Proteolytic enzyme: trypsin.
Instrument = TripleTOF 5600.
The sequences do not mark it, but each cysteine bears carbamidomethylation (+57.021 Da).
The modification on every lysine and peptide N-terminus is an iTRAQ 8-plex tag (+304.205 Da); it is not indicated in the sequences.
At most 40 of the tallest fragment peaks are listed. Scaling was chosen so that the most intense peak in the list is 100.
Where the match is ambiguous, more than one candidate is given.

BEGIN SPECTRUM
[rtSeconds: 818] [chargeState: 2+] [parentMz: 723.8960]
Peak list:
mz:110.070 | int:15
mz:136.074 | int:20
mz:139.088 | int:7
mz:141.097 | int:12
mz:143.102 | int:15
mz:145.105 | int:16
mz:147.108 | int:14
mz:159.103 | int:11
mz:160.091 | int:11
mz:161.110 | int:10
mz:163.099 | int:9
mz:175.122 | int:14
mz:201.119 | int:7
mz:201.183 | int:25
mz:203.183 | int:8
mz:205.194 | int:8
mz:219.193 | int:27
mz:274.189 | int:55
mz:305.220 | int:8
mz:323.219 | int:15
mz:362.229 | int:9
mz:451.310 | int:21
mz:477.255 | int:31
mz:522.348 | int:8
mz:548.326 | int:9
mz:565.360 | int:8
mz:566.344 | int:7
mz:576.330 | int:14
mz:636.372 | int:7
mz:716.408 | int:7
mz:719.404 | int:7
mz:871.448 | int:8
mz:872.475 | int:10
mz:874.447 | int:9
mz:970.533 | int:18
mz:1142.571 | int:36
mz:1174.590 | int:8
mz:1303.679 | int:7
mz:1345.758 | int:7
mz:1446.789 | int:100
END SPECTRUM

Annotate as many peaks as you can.
274.189 -> y2 | 477.255 -> b2 | 970.533 -> y9 | 576.330 -> b3 | 175.122 -> y1 | 548.326 -> a3 | 362.229 -> b1 | 874.447 -> b6 | 871.448 -> y8

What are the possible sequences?
GDVPSNLADVR
Assignment confidence: very high, 99%

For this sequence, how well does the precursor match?
Compared with the calculated m/z (723.8963), the error amounts to -0.5 ppm.

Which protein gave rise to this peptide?
Chaperone protein ClpB1 (Ahy_A01g000191, A0A445EJN5), residues 227 to 237; the same sequence is also encoded elsewhere (other genes: 1).

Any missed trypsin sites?
It has none.

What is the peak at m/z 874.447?
The signal at m/z 874.447 is annotated b6: the first 6 residues (GDVPSN), charge 1+.